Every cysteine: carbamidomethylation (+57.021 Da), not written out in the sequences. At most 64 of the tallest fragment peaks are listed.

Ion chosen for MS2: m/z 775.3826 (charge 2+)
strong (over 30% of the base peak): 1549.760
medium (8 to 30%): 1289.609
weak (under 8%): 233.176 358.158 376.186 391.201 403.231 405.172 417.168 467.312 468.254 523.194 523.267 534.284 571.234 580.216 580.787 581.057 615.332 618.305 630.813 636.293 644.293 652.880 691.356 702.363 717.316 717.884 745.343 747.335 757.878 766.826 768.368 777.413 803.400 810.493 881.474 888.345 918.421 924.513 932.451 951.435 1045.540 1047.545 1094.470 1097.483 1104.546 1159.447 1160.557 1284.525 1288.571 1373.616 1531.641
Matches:
1. FIEDLETSFHGVR (prob. 99%)
Formula: C70H104N18O22
Monoisotopic mass: 1548.7573 Da
Precursor error: -4.3 ppm
Cleavages seen: 7 of 12
Protein's organism: Periconia digitata
Measured neutral mass: 1548.751 Da
Residues the ladder does not order: F1-I2, F9-R13
Fragment annotation:
358.158 internal IED
523.267 y9++
580.787 y10++
615.332 y5
618.305 b5
636.293 y11-H2O++
702.363 y6
803.400 y7
932.451 y8
1045.540 y9
1160.557 y10
1289.609 y11
1549.760 p

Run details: Sample organism: Periconia digitata. Sample details: strain: Y3 (CNCM I-4278); material: mycelium. Proteins were subjected to digestion with trypsin. Data acquired on timsTOF Pro.